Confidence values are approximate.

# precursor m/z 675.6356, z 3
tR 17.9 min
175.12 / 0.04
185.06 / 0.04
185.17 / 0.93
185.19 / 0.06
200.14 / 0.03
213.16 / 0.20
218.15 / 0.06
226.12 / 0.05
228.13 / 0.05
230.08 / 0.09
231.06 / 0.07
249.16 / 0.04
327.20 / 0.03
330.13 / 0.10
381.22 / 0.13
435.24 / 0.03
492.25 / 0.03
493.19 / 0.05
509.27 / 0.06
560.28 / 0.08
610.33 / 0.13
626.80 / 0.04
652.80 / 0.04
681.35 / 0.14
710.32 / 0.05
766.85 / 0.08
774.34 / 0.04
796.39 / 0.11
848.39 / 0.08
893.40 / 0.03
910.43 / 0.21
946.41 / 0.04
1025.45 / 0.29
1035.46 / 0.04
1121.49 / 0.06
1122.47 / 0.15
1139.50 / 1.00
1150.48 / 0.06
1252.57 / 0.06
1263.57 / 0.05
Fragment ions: 946.41 is y8; 652.80 is y11++ +KET; 710.32 is y12++ +D; 766.85 is y13++ +I; 848.39 is y14++ +Y; 231.06 is b2 +DD; 330.13 is b3 +V; 493.19 is b4 +Y
Putative peptide: DDVYIDKETHTNDMSNK - 90%
Molecular formula: C83H129N23O34S; Mass error: +2.8 ppm; Intensity explained: 10%; Cleavages seen: 6 of 16; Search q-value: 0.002; Observed mass: 2023.885 Da; Order taken from the database: K7-T9, H10-K17
Probably co-isolated: VINDNDATQYAK, charge 2, m/z 676.33; its peaks: 213.16 is b2; 218.15 is y2; 327.20 is b3; 381.22 is y3; 509.27 is y4; 610.33 is y5; 681.35 is y6; 796.39 is y7; 910.43 is y8; 1025.45 is y9; 1139.50 is y10

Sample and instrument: Cleavage enzyme: trypsin. Fragmentation was carried out by HCD.